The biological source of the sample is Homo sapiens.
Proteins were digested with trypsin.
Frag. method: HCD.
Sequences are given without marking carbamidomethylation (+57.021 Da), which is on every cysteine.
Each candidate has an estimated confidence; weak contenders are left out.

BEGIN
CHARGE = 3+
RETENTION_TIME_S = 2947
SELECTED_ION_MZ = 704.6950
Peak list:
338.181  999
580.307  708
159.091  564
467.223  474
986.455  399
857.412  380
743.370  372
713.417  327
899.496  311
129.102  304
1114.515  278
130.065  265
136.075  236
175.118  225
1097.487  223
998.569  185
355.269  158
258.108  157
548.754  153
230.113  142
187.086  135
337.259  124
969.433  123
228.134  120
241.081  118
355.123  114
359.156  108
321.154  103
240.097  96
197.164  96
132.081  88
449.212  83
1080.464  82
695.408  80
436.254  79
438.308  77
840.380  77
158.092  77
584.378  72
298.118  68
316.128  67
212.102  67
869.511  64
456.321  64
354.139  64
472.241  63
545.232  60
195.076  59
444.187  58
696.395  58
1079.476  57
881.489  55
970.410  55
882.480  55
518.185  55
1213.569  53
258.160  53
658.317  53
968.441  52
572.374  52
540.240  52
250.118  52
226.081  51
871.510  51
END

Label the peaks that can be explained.
y1+ +R at 175.118, y2+ +Y at 338.181, y3+ +E at 467.223, y4+ +L at 580.307, y5+ +Y at 743.370, y6+ +N at 857.412, y7+ +E at 986.455, y8+ +Q at 1114.515, b3+ +KLL at 355.269, b4+ +T at 456.321, b5+ +Q at 584.378, b6+ +E at 713.417, b7+ +W at 899.496, b8+ +V at 998.569, y1-NH3+ at 158.092, y2-NH3+ at 321.154, y3-H2O+ at 449.212, y6-NH3+ at 840.380, y7-H2O+ at 968.441, y7-NH3+ at 969.433, y8-NH3+ at 1097.487, y8-H2O++ at 548.754, b3-H2O+ at 337.259, b4-H2O+ at 438.308, b6-H2O+ at 695.408, b6-NH3+ at 696.395, b7-H2O+ at 881.489, internal TQ-H2O at 212.102, internal VQ at 228.134, internal TQ at 230.113, internal QE-H2O at 240.097, internal QE at 258.108, internal EW-H2O at 298.118, internal EW at 316.128, internal TQE at 359.156, internal QEW at 444.187, internal LTQE at 472.241, internal TQEW at 545.232, Y immonium at 136.075, W immonium at 159.091

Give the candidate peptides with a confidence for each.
{"KLLTQEWVQENYLEYR": 0.99}

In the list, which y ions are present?
y1, y2, y3, y4, y5, y6, y7 and y8.